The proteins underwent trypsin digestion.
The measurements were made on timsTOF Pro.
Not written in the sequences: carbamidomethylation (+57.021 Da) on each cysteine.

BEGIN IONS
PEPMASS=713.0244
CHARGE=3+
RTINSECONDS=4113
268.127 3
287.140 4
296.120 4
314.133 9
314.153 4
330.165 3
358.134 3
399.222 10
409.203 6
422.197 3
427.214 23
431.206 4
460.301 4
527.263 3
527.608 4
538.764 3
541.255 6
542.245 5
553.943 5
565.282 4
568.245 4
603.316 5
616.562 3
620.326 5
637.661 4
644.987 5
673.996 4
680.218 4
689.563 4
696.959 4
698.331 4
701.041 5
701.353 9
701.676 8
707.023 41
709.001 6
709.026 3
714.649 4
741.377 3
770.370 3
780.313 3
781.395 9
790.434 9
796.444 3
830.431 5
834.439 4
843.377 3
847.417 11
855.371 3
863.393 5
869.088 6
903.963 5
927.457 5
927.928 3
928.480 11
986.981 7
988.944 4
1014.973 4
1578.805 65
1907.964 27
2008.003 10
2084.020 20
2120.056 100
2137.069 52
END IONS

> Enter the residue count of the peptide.
Residue count: 19.

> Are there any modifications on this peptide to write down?
The answer is no.

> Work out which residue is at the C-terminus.
The residue is lysine (K).

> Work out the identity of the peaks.
y7 (830.431) | y8 (927.457) | y11^2 (620.326) | y13^2 (741.377) | y14 (1578.805) | y15^2 (847.417) | y16^2 (903.963) | y17 (1907.964) | b7 (770.370) | y14-NH3^2 (781.395) | b3-NH3 (314.133) | b4-NH3 (427.214) | b5-H2O (541.255) | b5-NH3 (542.245) | b18-H2O^2 (986.981) | prec-H2O^3 (707.023) | prec (2137.069) | int. TLD (330.165)

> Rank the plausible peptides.
1) QTTLDPNQSPKPPSNWAQK	99%

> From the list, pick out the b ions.
b7.